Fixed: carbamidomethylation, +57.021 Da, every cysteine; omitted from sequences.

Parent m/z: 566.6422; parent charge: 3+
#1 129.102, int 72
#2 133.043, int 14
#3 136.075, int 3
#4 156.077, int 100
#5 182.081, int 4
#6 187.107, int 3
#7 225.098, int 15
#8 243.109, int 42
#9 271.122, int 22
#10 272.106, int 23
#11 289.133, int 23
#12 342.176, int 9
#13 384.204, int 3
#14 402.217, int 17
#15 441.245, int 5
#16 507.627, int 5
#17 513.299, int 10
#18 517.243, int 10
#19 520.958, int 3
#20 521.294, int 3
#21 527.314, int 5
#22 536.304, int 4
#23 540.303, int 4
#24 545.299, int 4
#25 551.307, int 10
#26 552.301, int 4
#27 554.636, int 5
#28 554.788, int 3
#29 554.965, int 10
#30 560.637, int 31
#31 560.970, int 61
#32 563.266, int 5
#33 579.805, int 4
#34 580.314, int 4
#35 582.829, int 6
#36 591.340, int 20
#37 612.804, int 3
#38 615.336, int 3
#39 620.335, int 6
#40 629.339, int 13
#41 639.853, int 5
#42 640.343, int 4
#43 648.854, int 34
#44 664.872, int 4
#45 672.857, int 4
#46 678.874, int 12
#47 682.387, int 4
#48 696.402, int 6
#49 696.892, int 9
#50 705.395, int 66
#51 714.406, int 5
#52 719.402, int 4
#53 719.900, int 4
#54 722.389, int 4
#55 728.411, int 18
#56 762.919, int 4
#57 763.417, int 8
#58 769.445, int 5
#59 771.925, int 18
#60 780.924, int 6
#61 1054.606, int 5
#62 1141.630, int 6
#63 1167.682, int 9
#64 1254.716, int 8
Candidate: CKIDQTQRKVVVSH
Probability: 99%
Chemical formula: C71H124N24O22S
Mass error: +0.3 ppm
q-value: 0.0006
Taxon: Homo sapiens
Assignments:
156.077 y_1
243.109 y_2
342.176 y_3
441.245 y_4
527.314 y_9++
591.340 y_10++
648.854 y_11++
705.395 y_12++
769.445 y_13++
513.299 y_13+++
289.133 b_2
402.217 b_3
517.243 b_4
579.805 b_9++
629.339 b_10++
678.874 b_11++
728.411 b_12++
771.925 b_13++
225.098 y_2-H2O
582.829 y_10-NH3++
639.853 y_11-H2O++
640.343 y_11-NH3++
271.122 b_2-H2O
272.106 b_2-NH3
384.204 b_3-H2O
620.335 b_10-H2O++
719.402 b_12-H2O++
719.900 b_12-NH3++
762.919 b_13-H2O++
763.417 b_13-NH3++
133.043 a_1
560.637 precursor-H2O+++
560.970 precursor-NH3+++
187.107 VS internal

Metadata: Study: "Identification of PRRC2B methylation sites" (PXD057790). The sample comes from Homo sapiens. Experimental condition: strain: HEK 293T; extract: chymotrypsin digest. The digest was prepared with chymotrypsin. MS2 spectra: HCD, acquired on Q Exactive.